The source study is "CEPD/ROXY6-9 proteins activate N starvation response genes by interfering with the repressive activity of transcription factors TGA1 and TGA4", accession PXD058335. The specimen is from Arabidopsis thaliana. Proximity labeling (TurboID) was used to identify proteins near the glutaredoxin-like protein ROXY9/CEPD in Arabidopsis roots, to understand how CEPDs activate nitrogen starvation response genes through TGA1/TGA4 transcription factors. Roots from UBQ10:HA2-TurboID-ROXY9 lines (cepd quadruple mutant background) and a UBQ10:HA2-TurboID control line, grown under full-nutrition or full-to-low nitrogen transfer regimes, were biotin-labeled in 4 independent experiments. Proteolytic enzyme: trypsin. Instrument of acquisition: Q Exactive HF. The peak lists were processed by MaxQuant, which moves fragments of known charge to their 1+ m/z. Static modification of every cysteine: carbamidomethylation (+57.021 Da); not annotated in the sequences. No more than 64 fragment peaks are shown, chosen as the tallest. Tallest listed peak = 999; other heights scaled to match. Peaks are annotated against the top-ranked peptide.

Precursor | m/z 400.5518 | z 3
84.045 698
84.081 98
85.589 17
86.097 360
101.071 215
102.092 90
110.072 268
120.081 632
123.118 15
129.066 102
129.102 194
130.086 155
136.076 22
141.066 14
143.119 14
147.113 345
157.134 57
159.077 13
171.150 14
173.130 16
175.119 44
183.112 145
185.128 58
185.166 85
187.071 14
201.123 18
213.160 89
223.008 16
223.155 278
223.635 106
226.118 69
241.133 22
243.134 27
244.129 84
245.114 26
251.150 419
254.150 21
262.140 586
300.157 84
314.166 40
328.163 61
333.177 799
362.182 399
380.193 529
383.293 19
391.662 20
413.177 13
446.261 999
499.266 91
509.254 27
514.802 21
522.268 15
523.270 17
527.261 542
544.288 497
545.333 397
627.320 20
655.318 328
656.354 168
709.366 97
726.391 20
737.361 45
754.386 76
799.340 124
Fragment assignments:
- 147.113: y(1)
- 262.140: y(2)
- 333.177: y(3)
- 446.261: y(4)
- 223.635: y(4)²⁺
- 545.333: y(5)
- 251.150: b(2)
- 380.193: b(3)
- 527.261: b(4)
- 655.318: b(5)
- 328.163: b(5)²⁺
- 754.386: b(6)
- 129.102: y(1)-H2O
- 130.086: y(1)-NH3
- 244.129: y(2)-H2O
- 245.114: y(2)-NH3
- 362.182: b(3)-H2O
- 509.254: b(4)-H2O
- 737.361: b(6)-NH3
- 223.155: a(2)
- 499.266: a(4)
- 726.391: a(6)
- 157.134: internal LA-CO
- 159.077: internal AD-CO
- 185.128: internal LA
- 185.166: internal VL-CO
- 187.071: internal AD
- 213.160: internal VL
- 243.134: internal IE
- 300.157: internal LAD
- 84.045: imm E-H2O
- 84.081: imm K-NH3
- 86.097: imm L/I
- 101.071: imm Q
- 110.072: imm H
- 120.081: imm F
Top candidate: HIEFQVLADK (near certain, 99%)
PTMs: none
Precursor error: -0.9 ppm
Share of listed intensity explained: 84%
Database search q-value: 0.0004
Residues whose order the peaks leave open: H1-I2